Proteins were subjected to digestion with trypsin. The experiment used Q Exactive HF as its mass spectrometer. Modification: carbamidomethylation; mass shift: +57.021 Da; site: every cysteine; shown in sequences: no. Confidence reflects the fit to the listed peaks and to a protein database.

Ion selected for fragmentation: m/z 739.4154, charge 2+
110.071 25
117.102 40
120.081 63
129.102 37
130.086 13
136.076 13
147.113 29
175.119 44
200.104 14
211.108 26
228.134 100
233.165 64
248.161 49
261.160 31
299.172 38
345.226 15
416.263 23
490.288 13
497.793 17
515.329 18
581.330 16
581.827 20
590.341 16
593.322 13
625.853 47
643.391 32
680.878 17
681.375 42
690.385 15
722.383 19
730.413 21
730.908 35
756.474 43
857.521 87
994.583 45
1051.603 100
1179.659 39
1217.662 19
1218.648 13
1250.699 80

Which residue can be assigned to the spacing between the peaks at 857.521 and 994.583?
A difference of 137.062 is observed; it matches histidine (H), residue mass 137.059.

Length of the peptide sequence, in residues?
Number of residues: 14.

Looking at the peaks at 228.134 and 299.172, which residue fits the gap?
The spacing of 71.038 matches alanine (A), whose residue mass is 71.037.

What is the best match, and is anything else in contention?
  VQAQGHTLQVAGLR	secure, 99%

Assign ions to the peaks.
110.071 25 immonium H
117.102 40 ?
120.081 63 ?
129.102 37 ?
130.086 13 ?
136.076 13 ?
147.113 29 ?
175.119 44 y1+
200.104 14 internal QA
211.108 26 b2-NH3+
228.134 100 b2+
233.165 64 ?
248.161 49 ?
261.160 31 ?
299.172 38 b3+
345.226 15 y3+
416.263 23 y4+
490.288 13 ?
497.793 17 y9++
515.329 18 y5+
581.330 16 y11-H2O++
581.827 20 y11-H2O++ isotope
590.341 16 ?
593.322 13 ?
625.853 47 y12++
643.391 32 y6+
680.878 17 y13-H2O++
681.375 42 y13-NH3++
690.385 15 ?
722.383 19 ?
730.413 21 prec-H2O++
730.908 35 prec-NH3++
756.474 43 y7+
857.521 87 y8+
994.583 45 y9+
1051.603 100 y10+
1179.659 39 y11+
1217.662 19 ?
1218.648 13 ?
1250.699 80 y12+

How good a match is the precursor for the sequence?
Taking 739.4153 as the calculated m/z, the error equals +0.1 ppm.